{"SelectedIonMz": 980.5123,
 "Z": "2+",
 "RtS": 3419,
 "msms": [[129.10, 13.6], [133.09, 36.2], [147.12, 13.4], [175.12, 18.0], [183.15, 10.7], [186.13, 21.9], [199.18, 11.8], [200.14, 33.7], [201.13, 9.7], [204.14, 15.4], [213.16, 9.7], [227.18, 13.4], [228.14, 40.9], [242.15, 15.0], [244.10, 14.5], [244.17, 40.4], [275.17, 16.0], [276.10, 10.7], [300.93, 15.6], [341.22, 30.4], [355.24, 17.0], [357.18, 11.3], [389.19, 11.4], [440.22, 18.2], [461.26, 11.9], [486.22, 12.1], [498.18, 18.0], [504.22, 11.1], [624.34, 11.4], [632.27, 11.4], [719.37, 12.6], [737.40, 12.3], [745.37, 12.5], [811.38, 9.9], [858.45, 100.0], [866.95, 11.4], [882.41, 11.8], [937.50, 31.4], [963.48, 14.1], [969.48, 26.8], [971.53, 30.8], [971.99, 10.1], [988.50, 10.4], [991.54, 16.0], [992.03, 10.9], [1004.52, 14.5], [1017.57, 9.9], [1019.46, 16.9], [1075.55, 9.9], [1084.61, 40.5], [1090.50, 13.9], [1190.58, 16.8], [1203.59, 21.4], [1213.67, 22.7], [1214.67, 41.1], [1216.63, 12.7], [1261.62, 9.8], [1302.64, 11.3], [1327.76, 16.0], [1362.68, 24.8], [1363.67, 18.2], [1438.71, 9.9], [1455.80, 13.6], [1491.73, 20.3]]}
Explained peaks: 147.12 (y1 +K), 204.14 (y2 +G), 275.17 (y3 +A), 461.26 (y4 +W), 737.40 (y6 +LY), 1084.61 (y9 +PHI), 624.34 (y10++ +Y), 1362.68 (y11 +D), 1491.73 (y12 +E), 866.95 (y14++ +LQ), 228.14 (b2 +NL), 341.22 (b3 +L), 129.10 (y1-H2O), 186.13 (y2-H2O), 200.14 (a2), 971.99 (prec-NH3++), 355.24 (int. LLQ), 486.22 (int. LQED)
First choice: NLLQEDYPHILYWAGK, 99%
Molecular formula: C93H134N22O25; Theoretical neutral mass: 1958.9890 Da; Share of listed intensity explained: 30%; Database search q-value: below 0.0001; Order not fixed by the main ion series: N1-L2, P8-I10, L11-Y12

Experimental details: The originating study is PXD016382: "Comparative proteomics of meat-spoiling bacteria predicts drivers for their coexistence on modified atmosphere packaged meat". Sample details: material: bacterial cells; medium: meat simulation medium; time: exponential growth phase. Proteolytic enzyme: trypsin. MS2 spectra: HCD, acquired on Q Exactive HF-X.